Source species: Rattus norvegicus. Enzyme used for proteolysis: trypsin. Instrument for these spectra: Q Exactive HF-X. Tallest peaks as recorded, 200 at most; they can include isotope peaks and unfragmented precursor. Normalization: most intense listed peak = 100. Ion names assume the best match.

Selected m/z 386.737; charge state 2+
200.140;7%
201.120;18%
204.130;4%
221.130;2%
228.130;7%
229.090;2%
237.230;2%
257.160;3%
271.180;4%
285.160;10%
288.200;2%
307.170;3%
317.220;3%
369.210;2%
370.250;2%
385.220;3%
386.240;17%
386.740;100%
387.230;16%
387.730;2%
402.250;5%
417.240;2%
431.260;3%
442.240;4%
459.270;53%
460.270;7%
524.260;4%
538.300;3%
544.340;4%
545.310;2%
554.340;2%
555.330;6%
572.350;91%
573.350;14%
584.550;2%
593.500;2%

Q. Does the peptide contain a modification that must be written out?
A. No, none.

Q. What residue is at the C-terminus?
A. Arginine [R].

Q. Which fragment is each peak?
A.
288.200	y2+ +IR
402.250	y3+ +N
459.270	y4+ +G
572.350	y5+ +L
201.120	b2+ +SL
271.180	y2-NH3+
442.240	y4-NH3+
555.330	y5-NH3+
460.270	y4+ M+1
573.350	y5+ M+1

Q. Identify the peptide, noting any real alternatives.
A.
1. SLLGNIR, 98%

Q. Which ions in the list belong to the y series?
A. y2, y3, y4 and y5.

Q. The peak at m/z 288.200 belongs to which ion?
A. It is y2+ at m/z 288.200: the last 2 residues (IR), charge 1+.

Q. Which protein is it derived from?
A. ATP synthase F(1) complex subunit alpha, mitochondrial (Atp5f1a, P15999), residues 521 to 527 (not unique: other genes encoding it, 1).

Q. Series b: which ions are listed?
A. b2.